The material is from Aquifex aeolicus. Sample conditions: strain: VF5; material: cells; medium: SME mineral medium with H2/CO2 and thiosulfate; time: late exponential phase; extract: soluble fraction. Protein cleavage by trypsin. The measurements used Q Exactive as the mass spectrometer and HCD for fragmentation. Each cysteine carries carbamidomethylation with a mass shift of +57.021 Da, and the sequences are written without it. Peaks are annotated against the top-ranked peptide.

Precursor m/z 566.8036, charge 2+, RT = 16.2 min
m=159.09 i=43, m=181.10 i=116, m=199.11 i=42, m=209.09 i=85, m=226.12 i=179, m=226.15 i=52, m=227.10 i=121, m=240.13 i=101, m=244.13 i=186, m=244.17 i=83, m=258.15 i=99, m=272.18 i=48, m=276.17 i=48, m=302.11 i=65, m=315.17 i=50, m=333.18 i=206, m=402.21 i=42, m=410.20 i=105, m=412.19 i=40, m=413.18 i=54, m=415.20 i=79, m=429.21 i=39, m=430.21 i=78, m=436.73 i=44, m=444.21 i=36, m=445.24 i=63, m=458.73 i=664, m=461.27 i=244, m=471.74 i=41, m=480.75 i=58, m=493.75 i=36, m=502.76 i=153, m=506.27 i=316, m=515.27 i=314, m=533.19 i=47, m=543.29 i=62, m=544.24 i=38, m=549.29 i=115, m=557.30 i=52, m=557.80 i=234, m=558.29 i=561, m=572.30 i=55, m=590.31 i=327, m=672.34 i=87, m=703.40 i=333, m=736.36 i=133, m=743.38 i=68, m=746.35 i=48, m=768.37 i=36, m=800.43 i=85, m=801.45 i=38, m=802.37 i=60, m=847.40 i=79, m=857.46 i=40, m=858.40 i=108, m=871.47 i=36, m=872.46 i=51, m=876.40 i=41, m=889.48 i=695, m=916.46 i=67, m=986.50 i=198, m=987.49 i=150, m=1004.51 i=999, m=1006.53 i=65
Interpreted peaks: 159.09 imm W | 226.12 b2-H2O | 227.10 b2-NH3 | 244.13 b2 | 258.15 y2-H2O | 302.11 DW internal | 315.17 y3-H2O | 333.18 y3 | 402.21 a3 | 412.19 b3-H2O | 413.18 b3-NH3 | 415.20 DWI internal | 429.21 WIE internal | 430.21 b3 | 436.73 y7-NH3^2 | 444.21 EKGE internal | 445.24 y7^2 | 461.27 y4 | 493.75 b8^2 | 502.76 y8^2 | 543.29 b4 | 544.24 DWIE internal | 557.80 p-H2O^2 | 558.29 p-NH3^2 | 572.30 y5-H2O | 590.31 y5 | 672.34 b5 | 703.40 y6 | 800.43 b6 | 871.47 y7-H2O | 889.48 y7 | 986.50 b8 | 987.49 y8-NH3 | 1004.51 y8
Best hit: KDWIEKGEK (99%)
Modified residues: none
Elemental formula: C51H81N13O16
Mass error: +0.2 ppm
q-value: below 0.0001
Organism: Aquifex aeolicus
Neutral mass: 1131.593 Da
Stretches of unproven order: G7-E8